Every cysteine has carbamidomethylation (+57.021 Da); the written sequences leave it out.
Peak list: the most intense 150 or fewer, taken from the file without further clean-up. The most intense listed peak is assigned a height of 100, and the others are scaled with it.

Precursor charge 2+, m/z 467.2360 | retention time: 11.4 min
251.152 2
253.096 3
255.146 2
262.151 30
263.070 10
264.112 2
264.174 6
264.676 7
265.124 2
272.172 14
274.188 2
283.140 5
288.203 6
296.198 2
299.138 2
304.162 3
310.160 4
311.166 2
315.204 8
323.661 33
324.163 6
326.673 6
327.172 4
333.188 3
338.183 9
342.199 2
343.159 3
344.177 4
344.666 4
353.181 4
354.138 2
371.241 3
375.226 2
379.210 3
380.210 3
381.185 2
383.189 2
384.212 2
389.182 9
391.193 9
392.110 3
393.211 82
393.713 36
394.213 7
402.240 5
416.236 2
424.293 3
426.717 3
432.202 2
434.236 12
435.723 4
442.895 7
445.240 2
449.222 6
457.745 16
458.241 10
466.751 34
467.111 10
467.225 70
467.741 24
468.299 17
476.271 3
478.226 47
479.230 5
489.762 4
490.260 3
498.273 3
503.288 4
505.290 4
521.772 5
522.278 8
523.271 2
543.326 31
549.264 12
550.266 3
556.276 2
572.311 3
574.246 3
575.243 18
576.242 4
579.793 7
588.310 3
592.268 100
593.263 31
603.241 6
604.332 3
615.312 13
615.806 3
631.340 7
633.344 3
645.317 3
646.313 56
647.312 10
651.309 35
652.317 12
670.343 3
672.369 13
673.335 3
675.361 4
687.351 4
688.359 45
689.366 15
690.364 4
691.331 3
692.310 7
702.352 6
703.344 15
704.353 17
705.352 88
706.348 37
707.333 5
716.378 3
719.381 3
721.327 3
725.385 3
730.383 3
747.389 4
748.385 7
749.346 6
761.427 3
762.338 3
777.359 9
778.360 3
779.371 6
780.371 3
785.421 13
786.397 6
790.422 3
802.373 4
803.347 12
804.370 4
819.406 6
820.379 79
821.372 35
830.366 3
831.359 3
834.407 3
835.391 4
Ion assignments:
262.151 → y2+
391.193 → y3+
478.226 → y4+
592.268 → y5+
705.352 → y6+
353.181 → y6++
820.379 → y7+
342.199 → b3+
575.243 → y5-NH3+
344.177 → y6-H2O++
344.666 → y6-NH3++
802.373 → y7-H2O+
803.347 → y7-NH3+
343.159 → int DIN
479.230 → y4+ isotope
576.242 → y5-NH3+ isotope
Match: LDINSESR
Posterior probability: 0.99
Modified residues: none
Formula: C37H64N12O16
Calculated monoisotopic mass: 932.4563 Da
Matched intensity: 27%
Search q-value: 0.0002
Protein: Transcription termination/antitermination protein NusA (nusA, A0AAE6KRH6)
Species: Myxococcus xanthus
Precursor neutral mass: 932.457 Da
Residues the ladder does not order: S7-R8

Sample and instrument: The sample analysed here came from Myxococcus xanthus. Proteins were proteolysed with trypsin. Instrument: Orbitrap Exploris 480, HCD.